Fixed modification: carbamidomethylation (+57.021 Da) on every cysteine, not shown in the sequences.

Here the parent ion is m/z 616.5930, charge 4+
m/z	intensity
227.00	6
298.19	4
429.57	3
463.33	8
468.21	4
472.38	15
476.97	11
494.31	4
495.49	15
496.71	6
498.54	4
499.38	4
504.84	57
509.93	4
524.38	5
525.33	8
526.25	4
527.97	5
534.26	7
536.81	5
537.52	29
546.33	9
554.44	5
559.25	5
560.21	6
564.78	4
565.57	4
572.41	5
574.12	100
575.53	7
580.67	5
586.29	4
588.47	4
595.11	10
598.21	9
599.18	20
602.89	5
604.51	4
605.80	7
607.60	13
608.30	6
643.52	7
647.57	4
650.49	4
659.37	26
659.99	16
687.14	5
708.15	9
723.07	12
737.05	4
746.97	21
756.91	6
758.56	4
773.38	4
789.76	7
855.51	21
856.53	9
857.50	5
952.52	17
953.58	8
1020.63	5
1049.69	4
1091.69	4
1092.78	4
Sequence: PEAPEKPDKVLLPPPPADKPAEK [99%]
Mods: none
Theoretical neutral mass: 2462.3421 Da
Error: +0.3 ppm
Protein: PDZ domain-containing protein 8 (Pdzd8, B9EJ80)
Precursor neutral mass: 2462.343 Da
Cleavage: one end was not made by the enzyme
Residues the ladder does not order: P1-E2, P4-E5, K6-V10, A17-D18, K19-K23
Peak identities:
m/z 572.41: y5
m/z 758.56: y7 +AD
m/z 855.51: y8 +P
m/z 952.52: y9 +P
m/z 476.97: y9++
m/z 1049.69: y10 +P
m/z 525.33: y10++
m/z 574.12: y11++ +P
m/z 723.07: y20+++
m/z 227.00: b2 +PE
m/z 298.19: b3 +A
m/z 524.38: b5 +PE
m/z 1091.69: b10
m/z 546.33: b10++
m/z 602.89: b11++ +L
m/z 659.37: b12++ +L
m/z 708.15: b13++ +P
m/z 472.38: b13+++
m/z 504.84: b14+++ +P
m/z 856.53: y8 iso1
m/z 953.58: y9 iso1

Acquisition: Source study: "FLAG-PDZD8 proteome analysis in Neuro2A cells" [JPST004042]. The sample originates from Mus musculus. The sample: strain: Neuro2A; material: cells; extract: anti-FLAG immunoprecipitate, SDS-PAGE separated. Protease used: trypsin. The mass spectrometer used for acquisition was LTQ Orbitrap. The fragment scans are low resolution (about ±0.5 m/z).